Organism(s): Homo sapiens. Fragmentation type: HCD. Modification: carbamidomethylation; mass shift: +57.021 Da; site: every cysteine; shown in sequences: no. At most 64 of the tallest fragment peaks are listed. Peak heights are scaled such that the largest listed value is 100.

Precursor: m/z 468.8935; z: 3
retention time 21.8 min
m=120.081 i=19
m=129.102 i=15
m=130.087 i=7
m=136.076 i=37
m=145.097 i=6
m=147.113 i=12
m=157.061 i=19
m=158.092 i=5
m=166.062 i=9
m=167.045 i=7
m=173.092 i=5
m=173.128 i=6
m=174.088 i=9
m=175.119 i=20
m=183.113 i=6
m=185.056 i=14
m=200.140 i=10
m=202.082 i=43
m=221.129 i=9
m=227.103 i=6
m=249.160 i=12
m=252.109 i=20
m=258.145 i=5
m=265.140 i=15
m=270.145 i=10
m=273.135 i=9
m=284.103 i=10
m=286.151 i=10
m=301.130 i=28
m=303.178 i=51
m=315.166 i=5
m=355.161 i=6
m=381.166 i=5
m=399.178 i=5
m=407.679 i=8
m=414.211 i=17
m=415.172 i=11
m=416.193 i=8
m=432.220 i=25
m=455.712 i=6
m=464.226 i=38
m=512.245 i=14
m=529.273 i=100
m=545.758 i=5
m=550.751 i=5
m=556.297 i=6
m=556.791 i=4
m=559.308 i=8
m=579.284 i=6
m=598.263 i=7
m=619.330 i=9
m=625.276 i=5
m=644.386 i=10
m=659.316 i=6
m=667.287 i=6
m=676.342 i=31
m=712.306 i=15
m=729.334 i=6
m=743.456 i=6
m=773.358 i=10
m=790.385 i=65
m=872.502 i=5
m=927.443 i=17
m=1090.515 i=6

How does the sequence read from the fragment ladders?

The uncharged mass of the precursor at m/z 468.8935 (3+) is 1403.659 Da.

The y series is read from the C-terminus and starts from water plus a proton (19.018):
y1 175.119: +156.101 = R
y2 303.178: +128.059 = Q
y3 432.220: +129.042 = E
y4 529.273: +97.053 = P
y5 676.342: +147.069 = F
y6 790.385: +114.043 = N
y7 927.443: +137.058 = H
y8 1090.515: +163.072 = Y
Last y ion to MH+: 314.15 = tentatively Q + W, order unknown

b ions in order from the N-terminus, measured from a proton (1.007):
b2 202.082: +201.075 = tentatively N + S, order unknown
b3 315.166: +113.084 = L/I
b? 729.334: +414.168 = an open gap

From these steps alone: [201.075]LYHNFPEQR. L is written for L/I.

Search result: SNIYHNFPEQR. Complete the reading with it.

- SN: calculated 201.075, observed 201.075
The whole peptide comes to 1403.658 Da, against 1403.659 measured.

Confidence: 99%
Peaks accounted for: 175.119: y1 +R; 303.178: y2 +Q; 432.220: y3 +E; 529.273: y4 +P; 265.140: y4^2; 676.342: y5 +F; 790.385: y6 +N; 927.443: y7 +H; 464.226: y7^2; 1090.515: y8 +Y; 545.758: y8^2; 659.316: y10^2 +NI; 202.082: b2 +SN; 315.166: b3 +I; 729.334: b6 +YHN; 158.092: y1-NH3; 286.151: y2-NH3; 414.211: y3-H2O; 512.245: y4-NH3; 773.358: y6-NH3; 455.712: y7-NH3^2; 185.056: b2-NH3; 598.263: b5-NH3; 712.306: b6-NH3; 174.088: a2; 227.103: int(PE); 252.109: int(HN); 273.135: int(YH-CO); 301.130: int(YH); 355.161: int(PEQ); 399.178: int(HNF); 415.172: int(YHN); 120.081: Imm-F; 136.076: Imm-Y